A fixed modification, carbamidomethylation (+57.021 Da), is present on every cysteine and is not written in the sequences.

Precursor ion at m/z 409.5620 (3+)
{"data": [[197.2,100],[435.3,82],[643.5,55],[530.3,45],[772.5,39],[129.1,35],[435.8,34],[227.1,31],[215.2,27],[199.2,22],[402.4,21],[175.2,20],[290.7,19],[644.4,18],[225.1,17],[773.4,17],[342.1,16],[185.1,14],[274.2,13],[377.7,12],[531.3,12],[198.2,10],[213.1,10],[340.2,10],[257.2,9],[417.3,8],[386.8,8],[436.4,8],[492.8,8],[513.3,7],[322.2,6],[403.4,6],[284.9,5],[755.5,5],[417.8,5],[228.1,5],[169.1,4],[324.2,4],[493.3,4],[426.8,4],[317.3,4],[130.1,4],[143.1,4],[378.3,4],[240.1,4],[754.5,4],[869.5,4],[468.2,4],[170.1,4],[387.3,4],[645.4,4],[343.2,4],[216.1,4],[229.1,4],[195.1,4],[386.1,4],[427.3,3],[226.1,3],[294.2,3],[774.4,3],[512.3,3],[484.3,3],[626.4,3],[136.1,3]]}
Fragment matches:
* 175.2 = y1 +R
* 274.2 = y2 +V
* 402.4 = y3 +K
* 530.3 = y4 +Q
* 643.5 = y5 +I
* 772.5 = y6 +E
* 386.8 = y6++
* 869.5 = y7 +P
* 435.3 = y7++
* 290.7 = y7+++
* 492.8 = y8++ +D
* 257.2 = y2-NH3
* 512.3 = y4-H2O
* 513.3 = y4-NH3
* 626.4 = y5-NH3
* 754.5 = y6-H2O
* 755.5 = y6-NH3
* 377.7 = y6-H2O++
* 225.1 = b2-H2O
* 215.2 = a2
* 340.2 = b3-H2O or b6-H2O++
* 403.4 = y3 M+1
* 531.3 = y4 M+1
* 644.4 = y5 M+1
* 773.4 = y6 M+1
Possible peptides: {"ELDPEIQKVR": 0.50, "EIDPEIQKVR": 0.50}
Leucine and isoleucine cannot be told apart here.
Observed mass: 1225.664 Da

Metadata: The sample material stems from Homo sapiens. Sample conditions: material: cervical cytology cells (ThinPrep liquid-based sample); method: Orbitrap Fusion, DDA. The proteins underwent trypsin digestion. Fragment m/z values are accurate only to about 0.5.